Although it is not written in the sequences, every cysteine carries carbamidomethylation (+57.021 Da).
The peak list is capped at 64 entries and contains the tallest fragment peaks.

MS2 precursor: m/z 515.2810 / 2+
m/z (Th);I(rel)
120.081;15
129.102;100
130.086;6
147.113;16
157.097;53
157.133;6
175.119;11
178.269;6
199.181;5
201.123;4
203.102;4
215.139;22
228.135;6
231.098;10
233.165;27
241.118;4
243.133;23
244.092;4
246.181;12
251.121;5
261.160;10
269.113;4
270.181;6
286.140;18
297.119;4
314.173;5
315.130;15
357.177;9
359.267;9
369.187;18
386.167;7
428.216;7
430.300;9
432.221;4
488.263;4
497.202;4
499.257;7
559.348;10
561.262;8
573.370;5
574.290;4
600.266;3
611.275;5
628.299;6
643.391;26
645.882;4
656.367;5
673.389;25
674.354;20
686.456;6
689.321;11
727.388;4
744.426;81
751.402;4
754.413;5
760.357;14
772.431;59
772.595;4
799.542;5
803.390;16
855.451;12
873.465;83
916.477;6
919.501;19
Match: (carb)-IEANEALVK
Match confidence: 85%
Matched intensity: 53%
Backbone bonds with an ion: 8 of 8
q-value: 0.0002
From protein: ATP synthase F(1) complex subunit delta, mitochondrial (Atp5f1d, Q9D3D9)
Location: 157-165
Order not shown by the fragments: none
Annotation: a1 (129.102), y1-NH3 (130.086), y1 (147.113), b1 (157.097), internal NE (244.092), y2 (246.181), b2 (286.140), internal EAN-H2O (297.119), internal EAL (314.173), internal EAN (315.130), b3 (357.177), y3 (359.267), internal ANEA (386.167), internal NEAL (428.216), y4 (430.300), y5 (559.348), b5 (600.266), y6-NH3 (656.367), y6 (673.389), y7 (744.426), y8-H2O (855.451), y8 (873.465)

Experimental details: Sample origin: Mus musculus. The sample: material: kidney; time: adult; extract: 80S ribosome (monosome) proteins. Protease: trypsin. The fragmentation method was HCD, and the measurements were made on Orbitrap Fusion Lumos.